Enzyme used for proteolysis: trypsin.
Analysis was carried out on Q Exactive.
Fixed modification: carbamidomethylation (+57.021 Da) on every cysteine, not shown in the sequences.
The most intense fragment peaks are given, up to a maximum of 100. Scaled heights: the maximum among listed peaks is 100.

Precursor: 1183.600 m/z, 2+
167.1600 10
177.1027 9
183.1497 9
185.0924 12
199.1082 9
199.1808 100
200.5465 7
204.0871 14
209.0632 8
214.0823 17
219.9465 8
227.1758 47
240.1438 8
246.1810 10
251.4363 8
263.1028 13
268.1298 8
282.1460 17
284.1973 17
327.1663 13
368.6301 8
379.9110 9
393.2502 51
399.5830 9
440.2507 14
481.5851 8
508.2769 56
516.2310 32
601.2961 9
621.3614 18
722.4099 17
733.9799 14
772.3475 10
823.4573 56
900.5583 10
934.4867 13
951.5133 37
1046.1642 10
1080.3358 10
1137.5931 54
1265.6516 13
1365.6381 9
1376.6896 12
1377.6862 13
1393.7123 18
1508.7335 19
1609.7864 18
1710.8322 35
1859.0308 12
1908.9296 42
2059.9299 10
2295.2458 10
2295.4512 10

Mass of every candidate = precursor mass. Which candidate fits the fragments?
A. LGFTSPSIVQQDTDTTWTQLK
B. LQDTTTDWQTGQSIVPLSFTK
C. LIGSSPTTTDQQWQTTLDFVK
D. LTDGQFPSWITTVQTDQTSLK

The answer is C.

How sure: high, 99%
Peak identities: 199.1808 a2; 508.2769 y4; 823.4573 y7; 1137.5931 y9; 393.2502 y3; 227.1758 b2; 1908.9296 y16; 951.5133 y8; 1710.8322 y14; 516.2310 int(PTTTD); 1508.7335 y12; 1393.7123 y11; 621.3614 y5; 1609.7864 y13; 722.4099 y6; 284.1973 b3; 440.2507 b5-H2O; 1377.6862 y11-NH3 iso1; 263.1028 int(DF); 934.4867 y8-NH3; 1265.6516 y10; 185.0924 int(SP); 1376.6896 y11-NH3; 246.1810 y2; 199.1082 int(PT)